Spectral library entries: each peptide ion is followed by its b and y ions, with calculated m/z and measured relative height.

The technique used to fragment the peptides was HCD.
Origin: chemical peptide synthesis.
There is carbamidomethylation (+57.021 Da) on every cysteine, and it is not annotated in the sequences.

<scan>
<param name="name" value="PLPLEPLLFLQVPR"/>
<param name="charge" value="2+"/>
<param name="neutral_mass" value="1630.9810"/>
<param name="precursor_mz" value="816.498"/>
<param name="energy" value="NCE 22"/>
<mz>211.1441 272.1717 308.1969 371.2401 421.2809 499.2987 541.8397 550.3235 606.3610 612.3828 711.4294 759.4512 760.4603 767.9714 872.5353 873.5444 1082.6721 1211.7147 1324.7987 1421.8514</mz>
<intensity>11 3 1 2 3 2 2 17 3 3 100 5 1 5 2 2 40 8 2 12</intensity>
<ion>"b2" "y2" "b3" "y3" "b4" "y4" "y9(2+)" "b5" "y10(2+)" "y5" "y12(2+)" "y6" "b7" "y13(2+)" "y7" "b8" "y9" "y10" "y11" "y12"</ion>
</scan>

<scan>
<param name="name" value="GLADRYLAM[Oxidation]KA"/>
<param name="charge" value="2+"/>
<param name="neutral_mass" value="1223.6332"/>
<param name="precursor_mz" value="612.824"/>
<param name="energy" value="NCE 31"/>
<mz>171.1128 218.1499 242.1499 365.1853 430.7349 434.7391 436.2224 492.2526 513.2780 527.7711 568.3000 676.3413 712.3698 789.4254 860.4625 1007.4979 1054.5350</mz>
<intensity>26 65 12 22 5 14 16 5 11 11 9 13 6 51 89 100 14</intensity>
<ion>"b2" "y2" "b3" "y3" "b8(2+)" "y7(2+)" "y4" "y8(2+)" "b5" "y9(2+)" "b10(2+)" "b6" "y6" "b7" "b8" "b9" "y9"</ion>
</scan>

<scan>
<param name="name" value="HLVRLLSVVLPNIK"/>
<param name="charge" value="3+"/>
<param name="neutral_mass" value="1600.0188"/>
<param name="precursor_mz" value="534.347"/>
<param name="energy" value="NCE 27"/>
<mz>147.1128 251.1503 260.1969 410.2636 435.2764 459.7978 471.2926 509.3320 565.8740 584.3766 614.4005 671.4219 675.9452 683.4450 732.4879 918.5883 1017.6567 1130.7408</mz>
<intensity>86 43 29 29 29 43 43 71 57 14 29 43 100 29 100 14 29 29</intensity>
<ion>"y1" "b2" "y2" "b7(2+)" "y8(2+)" "b8(2+)" "y4" "b9(2+)" "b10(2+)" "y5" "b11(2+)" "b12(2+)" "y12(2+)" "y6" "b6" "b8" "b9" "b10"</ion>
</scan>

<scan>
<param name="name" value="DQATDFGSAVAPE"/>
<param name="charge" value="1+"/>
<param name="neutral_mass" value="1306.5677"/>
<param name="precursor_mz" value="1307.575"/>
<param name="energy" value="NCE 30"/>
<mz>244.0928 245.1132 315.1299 316.1503 416.1776 531.2045 678.2729 735.2944 822.3264 893.3635 992.4319 1063.4691</mz>
<intensity>85 67 51 25 57 55 64 34 57 100 52 22</intensity>
<ion>"b2" "y2" "b3" "y3" "b4" "b5" "b6" "b7" "b8" "b9" "b10" "b11"</ion>
</scan>

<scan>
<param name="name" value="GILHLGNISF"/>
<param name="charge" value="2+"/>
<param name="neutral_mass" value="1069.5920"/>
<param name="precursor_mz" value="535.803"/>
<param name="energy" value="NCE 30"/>
<mz>166.0863 171.1128 253.1183 366.2024 421.2558 453.2638 534.3398 591.3613 705.4042 818.4883 905.5203</mz>
<intensity>100 5 87 4 12 11 19 9 79 69 27</intensity>
<ion>"y1" "b2" "y2" "y3" "b4" "b9(2+)" "b5" "b6" "b7" "b8" "b9"</ion>
</scan>

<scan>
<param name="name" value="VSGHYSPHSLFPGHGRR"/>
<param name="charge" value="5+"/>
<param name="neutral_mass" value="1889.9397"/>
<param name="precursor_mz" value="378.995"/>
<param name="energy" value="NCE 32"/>
<mz>130.0854 175.1190 187.1077 263.1539 291.6646 340.1910 381.1881 388.2415 388.5442 413.7252 420.8951 433.2012 449.9058 470.2672 504.2603 513.7832 525.3004 549.9465 582.3219 630.8391 674.3551 679.3747 755.8867 826.4431</mz>
<intensity>22 32 2 7 4 52 1 5 19 31 15 3 4 23 4 100 3 2 24 12 7 11 4 3</intensity>
<ion>"y3(3+)" "y1" "b2" "y4(2+)" "y5(2+)" "y6(2+)" "b4" "y3" "y10(3+)" "y7(2+)" "y11(3+)" "b8(2+)" "y12(3+)" "y8(2+)" "y13(3+)" "y9(2+)" "y4" "y14(3+)" "y5" "y11(2+)" "y12(2+)" "y6" "y13(2+)" "y7"</ion>
</scan>

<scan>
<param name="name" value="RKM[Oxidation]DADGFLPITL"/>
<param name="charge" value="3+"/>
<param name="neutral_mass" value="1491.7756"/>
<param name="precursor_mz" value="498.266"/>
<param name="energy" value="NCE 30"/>
<mz>132.1019 233.1496 274.1365 309.6550 367.1685 395.6793 432.2387 443.2864 469.2134 525.7555 547.2657 574.2819 618.3028 630.8239 681.3477 733.3298 790.3512 937.4196 1050.5037 1147.5564</mz>
<intensity>51 100 2 2 5 2 1 2 30 77 4 63 3 12 2 6 2 12 32 2</intensity>
<ion>"y1" "y2" "b4(2+)" "b5(2+)" "b6(2+)" "b7(2+)" "b3" "y4" "b8(2+)" "b9(2+)" "b4" "b10(2+)" "b5" "b11(2+)" "b12(2+)" "b6" "b7" "b8" "b9" "b10"</ion>
</scan>

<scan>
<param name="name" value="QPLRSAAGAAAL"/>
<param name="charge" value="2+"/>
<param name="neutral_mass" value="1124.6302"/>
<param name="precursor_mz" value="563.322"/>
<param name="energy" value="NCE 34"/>
<mz>132.1019 203.1390 226.1186 274.1761 391.2194 426.7379 462.2565 497.7751 499.2931 653.3729 724.4100 781.4315 852.4686 900.5261 923.5057 994.5428</mz>
<intensity>71 100 10 10 4 18 14 20 12 10 12 10 31 10 61 27</intensity>
<ion>"y1" "y2" "b2" "y3" "b8(2+)" "b9(2+)" "b10(2+)" "b11(2+)" "y11(2+)" "b6" "b7" "b8" "b9" "y10" "b10" "b11"</ion>
</scan>

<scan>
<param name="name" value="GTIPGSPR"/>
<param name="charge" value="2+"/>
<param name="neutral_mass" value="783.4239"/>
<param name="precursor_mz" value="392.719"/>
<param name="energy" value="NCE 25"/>
<mz>159.0764 257.1426 313.6847 416.2252 513.2780 626.3621</mz>
<intensity>2 70 5 8 100 3</intensity>
<ion>"b2" "y5(2+)" "y6(2+)" "y4" "y5" "y6"</ion>
</scan>

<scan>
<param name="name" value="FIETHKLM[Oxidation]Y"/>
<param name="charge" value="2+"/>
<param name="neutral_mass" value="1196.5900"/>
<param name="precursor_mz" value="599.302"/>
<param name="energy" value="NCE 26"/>
<mz>182.0812 261.1598 329.1166 354.1809 390.2024 404.7047 435.2476 442.2006 469.2260 491.2500 508.7653 525.7681 570.2956 628.3090 707.3545 808.4022 869.4880 937.4448 1016.5234 1050.5288</mz>
<intensity>7 50 13 3 15 8 3 5 42 5 37 32 19 7 28 43 13 100 3 3</intensity>
<ion>"y1" "b2" "y2" "y5(2+)" "b3" "y6(2+)" "b7(2+)" "y3" "y7(2+)" "b4" "b8(2+)" "y8(2+)" "y4" "b5" "y5" "y6" "b7" "y7" "b8" "y8"</ion>
</scan>

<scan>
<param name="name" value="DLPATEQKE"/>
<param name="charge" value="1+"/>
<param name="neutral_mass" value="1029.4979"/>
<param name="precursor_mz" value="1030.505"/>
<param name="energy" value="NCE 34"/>
<mz>148.0604 229.1183 276.1554 326.1711 397.2082 404.2140 498.2558 533.2566 627.2985 634.3043 705.3414 755.3570 802.3941 883.4520 915.4782</mz>
<intensity>1 9 34 20 13 26 9 17 6 28 7 5 100 2 16</intensity>
<ion>"y1" "b2" "y2" "b3" "b4" "y3" "b5" "y4" "b6" "y5" "y6" "b7" "y7" "b8" "y8"</ion>
</scan>

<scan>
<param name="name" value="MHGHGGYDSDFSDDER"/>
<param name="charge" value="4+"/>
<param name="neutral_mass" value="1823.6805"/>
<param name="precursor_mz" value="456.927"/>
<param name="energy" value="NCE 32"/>
<mz>175.1190 232.0972 260.6079 267.6114 269.1067 289.1186 304.1616 311.1274 326.1281 370.6503 419.1885 428.1638 463.1870 471.6798 529.1932 534.2155 577.2300 621.2474 740.2933 768.3159 855.3203 942.3523 1057.3793</mz>
<intensity>29 2 1 2 25 7 100 5 3 10 41 50 13 18 53 56 7 72 6 8 6 3 13</intensity>
<ion>"y1" "b4(2+)" "b5(2+)" "y4(2+)" "b2" "b6(2+)" "y2" "y5(2+)" "b3" "b7(2+)" "y3" "b8(2+)" "b4" "b9(2+)" "b10(2+)" "y4" "b6" "y5" "b7" "y6" "b8" "b9" "b10"</ion>
</scan>